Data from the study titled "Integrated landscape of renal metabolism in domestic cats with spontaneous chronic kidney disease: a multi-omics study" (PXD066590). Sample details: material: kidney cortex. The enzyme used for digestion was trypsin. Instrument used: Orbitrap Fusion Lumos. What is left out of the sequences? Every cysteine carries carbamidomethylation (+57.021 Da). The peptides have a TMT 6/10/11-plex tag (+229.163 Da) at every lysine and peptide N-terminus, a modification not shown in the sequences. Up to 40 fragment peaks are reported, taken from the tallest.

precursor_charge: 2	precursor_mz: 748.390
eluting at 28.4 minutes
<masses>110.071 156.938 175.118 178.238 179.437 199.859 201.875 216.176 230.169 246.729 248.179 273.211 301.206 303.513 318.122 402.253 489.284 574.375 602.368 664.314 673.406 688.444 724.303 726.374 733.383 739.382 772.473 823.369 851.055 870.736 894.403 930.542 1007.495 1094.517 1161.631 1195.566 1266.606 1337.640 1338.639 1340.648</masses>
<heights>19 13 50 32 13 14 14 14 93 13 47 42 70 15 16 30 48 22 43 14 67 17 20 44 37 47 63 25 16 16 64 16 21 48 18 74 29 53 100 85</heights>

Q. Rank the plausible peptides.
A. ATSIAVTGSGSCR
ID confidence: 0.99
Runners-up: n/a

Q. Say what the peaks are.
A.
| m/z | ion |
|---|---|
| 230.17 | intact tag |
| 1195.57 | y12 |
| 301.21 | b1 |
| 673.41 | b5 |
| 894.40 | y9 |
| 772.47 | b6 |
| 175.12 | y1 |
| 1094.52 | y11 |
| 489.28 | b3 |
| 739.38 | prec-H2O++ |
| 602.37 | b4 |
| 273.21 | a1 |
| 402.25 | b2 |
| 823.37 | y8 |
| 574.38 | a4 |
| 1007.50 | y10 |
| 724.30 | y7 |
| 1161.63 | b11 |
| 318.12 | y2-NH3 |
| 930.54 | b8 |

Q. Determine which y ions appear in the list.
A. y1, y7, y8, y9, y10, y11 and y12.

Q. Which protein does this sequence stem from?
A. Dystroglycan 1 (DAG1, A0ABI7ZVM0), residues 699 to 711.

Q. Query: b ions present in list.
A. b1, b2, b3, b4, b5, b6, b8 and b11.